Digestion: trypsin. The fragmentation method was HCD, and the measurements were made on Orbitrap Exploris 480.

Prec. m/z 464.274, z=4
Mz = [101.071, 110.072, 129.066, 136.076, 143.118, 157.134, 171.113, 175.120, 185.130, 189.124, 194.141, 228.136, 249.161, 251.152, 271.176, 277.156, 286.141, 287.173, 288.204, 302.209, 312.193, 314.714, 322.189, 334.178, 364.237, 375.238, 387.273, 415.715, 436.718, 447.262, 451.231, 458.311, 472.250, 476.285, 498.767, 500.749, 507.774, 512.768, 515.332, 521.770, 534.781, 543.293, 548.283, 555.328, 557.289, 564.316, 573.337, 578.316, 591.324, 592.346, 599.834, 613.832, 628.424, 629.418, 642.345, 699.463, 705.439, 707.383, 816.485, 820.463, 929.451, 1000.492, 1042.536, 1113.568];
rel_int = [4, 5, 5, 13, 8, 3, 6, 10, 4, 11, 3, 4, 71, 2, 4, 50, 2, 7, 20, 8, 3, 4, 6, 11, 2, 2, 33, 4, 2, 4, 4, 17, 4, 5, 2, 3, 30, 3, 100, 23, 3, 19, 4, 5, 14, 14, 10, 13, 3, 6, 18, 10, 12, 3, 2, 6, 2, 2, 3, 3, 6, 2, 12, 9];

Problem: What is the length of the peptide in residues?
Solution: Peptide length = 18 residues.

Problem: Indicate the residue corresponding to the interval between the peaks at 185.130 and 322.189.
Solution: They sit 137.059 apart, and that matches histidine (H) (residue mass 137.059).

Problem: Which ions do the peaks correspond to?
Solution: y1 175.120, y2 288.204, y3 387.273, y3^2+ 194.141, y4 458.311, y5 515.332, y6 628.424, y6^2+ 314.714, b2 185.130, b3 322.189, b8^2+ 436.718, b9 929.451, b10 1042.536, b10^2+ 521.770, b11^2+ 578.316, b12^2+ 613.832, y2-NH3 271.176, b10-H2O^2+ 512.768, a2 157.134, internal GA-CO 101.071, internal GA 129.066, internal GI-CO 143.118, internal GI 171.113, internal GAV 228.136, internal DGI 286.141, imm(H) 110.072, imm(Y) 136.076

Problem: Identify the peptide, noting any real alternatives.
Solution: LAHSGKYDGIIALGAVIR
Estimated confidence: very high, 99%

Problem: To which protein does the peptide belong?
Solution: 6,7-dimethyl-8-ribityllumazine synthase (ribH, P61940, Nitratidesulfovibrio vulgaris), residues 69 to 86.

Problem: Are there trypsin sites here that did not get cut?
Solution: 1: after K6.

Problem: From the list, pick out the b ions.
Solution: b2, b3, b8, b9, b10, b11 and b12.

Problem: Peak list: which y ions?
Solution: y1, y2, y3, y4, y5 and y6.